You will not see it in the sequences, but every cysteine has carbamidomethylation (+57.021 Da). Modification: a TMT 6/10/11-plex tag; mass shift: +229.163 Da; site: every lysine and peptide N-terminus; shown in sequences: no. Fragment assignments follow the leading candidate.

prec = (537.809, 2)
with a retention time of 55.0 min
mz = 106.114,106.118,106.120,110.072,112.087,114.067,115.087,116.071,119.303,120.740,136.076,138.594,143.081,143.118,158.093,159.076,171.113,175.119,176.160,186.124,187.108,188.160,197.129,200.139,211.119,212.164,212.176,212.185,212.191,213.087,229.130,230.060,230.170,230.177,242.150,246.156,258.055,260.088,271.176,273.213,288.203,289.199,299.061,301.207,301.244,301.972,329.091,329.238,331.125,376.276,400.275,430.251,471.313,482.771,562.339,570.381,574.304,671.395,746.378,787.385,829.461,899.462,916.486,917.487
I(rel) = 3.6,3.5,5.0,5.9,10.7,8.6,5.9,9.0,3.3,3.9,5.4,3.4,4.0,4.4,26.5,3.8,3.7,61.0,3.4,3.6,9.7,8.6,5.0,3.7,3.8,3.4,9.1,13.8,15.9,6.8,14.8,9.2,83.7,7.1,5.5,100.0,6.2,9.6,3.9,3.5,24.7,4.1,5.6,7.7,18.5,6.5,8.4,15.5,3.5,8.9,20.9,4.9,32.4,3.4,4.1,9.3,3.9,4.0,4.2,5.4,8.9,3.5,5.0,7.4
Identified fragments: y1 (175.119); y2 (246.156); y8 (746.378); b1 (329.238); b2 (400.275); b3 (471.313); b4 (570.381); b7 (829.461); y1-NH3 (158.093); y2-NH3 (229.130); a1 (301.244); AA-CO internal (115.087); AA internal (143.081); AV-CO internal (143.118); AV internal (171.113); VS internal (187.108); AAV internal (242.150); SGD internal (260.088); SGDA internal (331.125); immonium R-NH3 (112.087); cleaved tag (230.170)
Interpretation: VAAVSGDAR
Confidence in the match: very strong
Lower-ranked matches: none
Modifications: only the fixed ones
Bonds covered: 6 of 8
Source protein: Origin recognition complex subunit 1 (Orc1, O16810)
Location: 776-784
Observed mass: 1073.603 Da

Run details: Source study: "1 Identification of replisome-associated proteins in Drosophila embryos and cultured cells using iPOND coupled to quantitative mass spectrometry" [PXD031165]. The analysed material came from Drosophila melanogaster. Experimental condition: material: whole embryos; time: 3-5 h after egg laying (post-MZT); extract: iPOND streptavidin pull-down of EdU-labelled nascent chromatin; multiplexed conditions: EdU pulse and thymidine chase replicates. The peptides result from digestion with trypsin. Tandem mass spectra were obtained by HCD.